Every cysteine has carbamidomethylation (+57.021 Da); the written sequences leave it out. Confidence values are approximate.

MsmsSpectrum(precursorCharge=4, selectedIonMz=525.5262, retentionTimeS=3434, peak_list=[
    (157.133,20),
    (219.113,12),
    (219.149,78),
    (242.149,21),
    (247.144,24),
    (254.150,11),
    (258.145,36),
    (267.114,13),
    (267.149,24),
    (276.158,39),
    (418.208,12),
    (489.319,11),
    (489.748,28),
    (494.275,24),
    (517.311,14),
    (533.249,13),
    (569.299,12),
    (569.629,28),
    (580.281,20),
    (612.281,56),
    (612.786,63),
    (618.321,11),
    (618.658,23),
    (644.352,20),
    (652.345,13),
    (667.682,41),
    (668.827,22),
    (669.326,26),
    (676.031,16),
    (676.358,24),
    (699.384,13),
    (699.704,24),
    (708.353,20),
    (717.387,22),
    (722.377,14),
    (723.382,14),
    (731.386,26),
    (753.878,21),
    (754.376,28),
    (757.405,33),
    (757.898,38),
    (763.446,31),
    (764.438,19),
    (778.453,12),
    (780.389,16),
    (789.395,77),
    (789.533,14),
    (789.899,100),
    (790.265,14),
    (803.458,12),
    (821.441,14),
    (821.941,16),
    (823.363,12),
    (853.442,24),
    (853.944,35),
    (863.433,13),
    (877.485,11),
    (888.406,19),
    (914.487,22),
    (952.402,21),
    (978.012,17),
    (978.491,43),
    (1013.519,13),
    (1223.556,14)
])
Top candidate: VFFKAGLLGTLEEM[Oxidation]RDEK
Est. probability: 99%
Mods: oxidation on M14
Calculated mass: 2098.0769 Da
Cleavages seen: 10 of 17
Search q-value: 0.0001
Protein: Myosin-4 (Myh4, Q5SX39)
Position in protein: 767-784
Protein's organism: Mus musculus
Assignments: a2 = 219.149, internal AGL = 242.149, b2 = 247.144, y2-H2O = 258.145, y2 = 276.158, internal FFKA = 494.275, y8++ = 533.249, y15+++ = 569.299, y10-CH4SO++ = 580.281, y10++ = 612.281, y10++ iso1 = 612.786, y16+++ = 618.321, y16+++ iso1 = 618.658, y11++ = 668.827, y11++ iso1 = 669.326, y13++ = 753.878, y13++ iso1 = 754.376, b7 = 763.446, y14-H2O++ = 780.389, y14++ = 789.395, y14++ iso1 = 789.899, y15-CH4SO++ = 821.441, y15-CH4SO++ iso1 = 821.941, y6 = 823.363, y15++ = 853.442, y15++ iso1 = 853.944, y7-CH4SO = 888.406, y7 = 952.402, y10 = 1223.556

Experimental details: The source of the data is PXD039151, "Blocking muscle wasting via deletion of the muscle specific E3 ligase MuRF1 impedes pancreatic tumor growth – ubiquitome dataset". The sample analysed here came from Mus musculus. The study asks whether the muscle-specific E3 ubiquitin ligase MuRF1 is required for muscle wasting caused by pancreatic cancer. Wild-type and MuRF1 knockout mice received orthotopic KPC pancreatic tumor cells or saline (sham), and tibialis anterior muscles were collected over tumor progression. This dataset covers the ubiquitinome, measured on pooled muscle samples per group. Experimental condition: material: tibialis anterior muscle (pooled); extract: diGly (K-ε-GG) ubiquitin remnant peptide enrichment. Proteins were cut into peptides with trypsin. Instrument: Orbitrap Fusion Lumos, HCD.